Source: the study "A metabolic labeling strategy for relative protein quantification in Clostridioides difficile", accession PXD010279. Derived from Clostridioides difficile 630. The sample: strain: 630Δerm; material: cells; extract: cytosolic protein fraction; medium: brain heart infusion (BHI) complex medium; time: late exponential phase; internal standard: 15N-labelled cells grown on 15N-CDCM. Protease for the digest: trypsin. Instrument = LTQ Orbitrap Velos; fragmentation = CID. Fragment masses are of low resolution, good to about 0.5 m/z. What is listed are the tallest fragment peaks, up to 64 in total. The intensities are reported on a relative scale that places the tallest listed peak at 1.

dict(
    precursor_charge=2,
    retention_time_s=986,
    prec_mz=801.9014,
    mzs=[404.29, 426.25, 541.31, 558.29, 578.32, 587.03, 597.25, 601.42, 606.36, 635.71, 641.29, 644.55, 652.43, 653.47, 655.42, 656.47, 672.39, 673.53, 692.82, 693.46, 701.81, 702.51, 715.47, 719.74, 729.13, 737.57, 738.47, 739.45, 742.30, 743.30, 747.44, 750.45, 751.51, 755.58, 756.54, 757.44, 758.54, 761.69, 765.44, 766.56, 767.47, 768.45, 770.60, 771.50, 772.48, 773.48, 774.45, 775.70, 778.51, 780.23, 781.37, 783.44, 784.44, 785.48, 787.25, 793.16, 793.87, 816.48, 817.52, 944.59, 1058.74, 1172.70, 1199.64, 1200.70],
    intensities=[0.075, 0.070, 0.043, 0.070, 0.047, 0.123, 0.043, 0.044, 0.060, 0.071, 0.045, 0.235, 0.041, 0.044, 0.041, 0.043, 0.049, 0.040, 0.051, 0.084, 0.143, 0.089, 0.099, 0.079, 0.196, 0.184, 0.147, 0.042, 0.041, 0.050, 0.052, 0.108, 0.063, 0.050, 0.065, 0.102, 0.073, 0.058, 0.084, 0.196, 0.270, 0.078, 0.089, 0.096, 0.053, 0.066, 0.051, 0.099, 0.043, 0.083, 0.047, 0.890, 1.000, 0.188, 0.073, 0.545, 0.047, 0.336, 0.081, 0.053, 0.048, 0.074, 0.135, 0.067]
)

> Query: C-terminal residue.
Lysine (K).

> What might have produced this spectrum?
#1 TVDDNNKPLSDKEK	very high

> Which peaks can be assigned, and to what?
404.29 -> y3, 587.03 -> y10^2, 606.36 -> y5, 641.29 -> b6-H2O, 644.55 -> y11^2, 701.81 -> y12^2, 729.13 -> b13^2, 787.25 -> b7, 793.16 -> precursor-H2O^2, 816.48 -> y7, 817.52 -> y7 M+1, 944.59 -> y8, 1172.70 -> y10, 1199.64 -> b11, 1200.70 -> b11 M+1

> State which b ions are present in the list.
b7, b11 and b13.

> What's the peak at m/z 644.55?
m/z 644.55 corresponds to y11^2, i.e. the last 11 residues (DNNKPLSDKEK), charge 2+.

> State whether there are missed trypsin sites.
The enzyme failed to cut after K12, giving a count of 1.

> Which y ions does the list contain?
y3, y5, y7, y8, y10, y11 and y12.